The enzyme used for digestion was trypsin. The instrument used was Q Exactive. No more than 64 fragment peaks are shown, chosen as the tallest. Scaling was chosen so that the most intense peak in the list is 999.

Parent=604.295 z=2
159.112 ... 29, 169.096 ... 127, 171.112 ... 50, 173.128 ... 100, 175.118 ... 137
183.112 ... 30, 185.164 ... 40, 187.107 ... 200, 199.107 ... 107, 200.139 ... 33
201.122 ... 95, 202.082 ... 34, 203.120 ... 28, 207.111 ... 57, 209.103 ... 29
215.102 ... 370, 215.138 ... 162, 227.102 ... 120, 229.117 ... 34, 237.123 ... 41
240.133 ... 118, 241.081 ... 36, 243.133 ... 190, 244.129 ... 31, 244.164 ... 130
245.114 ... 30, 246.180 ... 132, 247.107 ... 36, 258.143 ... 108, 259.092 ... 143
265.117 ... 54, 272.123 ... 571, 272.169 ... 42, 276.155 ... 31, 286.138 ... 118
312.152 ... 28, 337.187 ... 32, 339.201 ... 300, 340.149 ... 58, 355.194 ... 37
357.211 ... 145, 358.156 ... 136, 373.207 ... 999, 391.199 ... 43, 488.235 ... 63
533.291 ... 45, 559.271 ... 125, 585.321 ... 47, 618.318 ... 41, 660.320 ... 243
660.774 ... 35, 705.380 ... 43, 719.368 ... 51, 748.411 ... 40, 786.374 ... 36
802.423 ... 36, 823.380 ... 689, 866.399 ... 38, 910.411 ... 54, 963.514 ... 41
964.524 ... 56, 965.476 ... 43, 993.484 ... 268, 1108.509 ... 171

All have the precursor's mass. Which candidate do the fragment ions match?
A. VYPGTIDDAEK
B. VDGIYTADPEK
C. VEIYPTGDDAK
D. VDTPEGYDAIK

VDGIYTADPEK, option B. Count the b and y ions that match: 2 for A, 10 for B, 3 for C and 3 for D.

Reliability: 99%
What each peak is: int(GI) 171.112 | a2 187.107 | int(PE-CO) 199.107 | b2 215.102 | int(PE) 227.102 | int(YT-CO) 237.123 | a3 244.129 | int(YT-H2O) 247.107 | y2-H2O 258.143 | int(YT) 265.117 | b3 272.123 | y2 276.155 | int(DGI) 286.138 | y3-H2O 355.194 | y3 373.207 | y4 488.235 | y5 559.271 | y6 660.320 | y7 823.380 | y9 993.484 | y10 1108.509